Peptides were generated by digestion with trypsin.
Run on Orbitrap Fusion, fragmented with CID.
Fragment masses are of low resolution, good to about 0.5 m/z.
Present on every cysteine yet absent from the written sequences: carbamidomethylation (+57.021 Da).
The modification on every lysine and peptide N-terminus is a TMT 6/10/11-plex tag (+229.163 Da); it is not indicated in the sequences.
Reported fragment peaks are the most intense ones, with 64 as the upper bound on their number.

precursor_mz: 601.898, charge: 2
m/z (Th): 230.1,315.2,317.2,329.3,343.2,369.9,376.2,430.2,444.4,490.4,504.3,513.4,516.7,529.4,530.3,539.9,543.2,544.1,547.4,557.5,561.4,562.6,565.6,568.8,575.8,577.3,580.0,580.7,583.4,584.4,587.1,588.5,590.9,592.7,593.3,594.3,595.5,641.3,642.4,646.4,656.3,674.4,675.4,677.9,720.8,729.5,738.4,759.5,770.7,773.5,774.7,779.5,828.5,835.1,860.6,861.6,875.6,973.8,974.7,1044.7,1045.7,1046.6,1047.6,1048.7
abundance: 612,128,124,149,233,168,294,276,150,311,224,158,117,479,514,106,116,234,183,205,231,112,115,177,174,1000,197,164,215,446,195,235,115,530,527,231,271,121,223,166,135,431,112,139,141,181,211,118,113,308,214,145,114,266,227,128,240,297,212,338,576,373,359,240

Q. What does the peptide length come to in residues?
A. 7 residues long.

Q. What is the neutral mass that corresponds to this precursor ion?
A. The value is 1201.781 Da, the product of (m/z − 1.00728) and 2.

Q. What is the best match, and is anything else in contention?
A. SLVLANK (good); or SLVLGQK (speculative)

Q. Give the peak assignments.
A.
m/z 376.2: y1
m/z 490.4: y2
m/z 561.4: y3
m/z 674.4: y4
m/z 773.5: y5
m/z 317.2: b1
m/z 430.2: b2
m/z 529.4: b3
m/z 642.4: b4
m/z 592.7: prec-18(2+)
m/z 675.4: y4 iso1

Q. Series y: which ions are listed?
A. y1, y2, y3, y4 and y5.

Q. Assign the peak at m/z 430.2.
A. The m/z 430.2 peak is b2, meaning the first 2 residues (SL), charge 1+.

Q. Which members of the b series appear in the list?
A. b1, b2, b3 and b4.

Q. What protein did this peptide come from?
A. Protein spire homolog 1 (SPIRE1, Q08AE8), residues 719 to 725.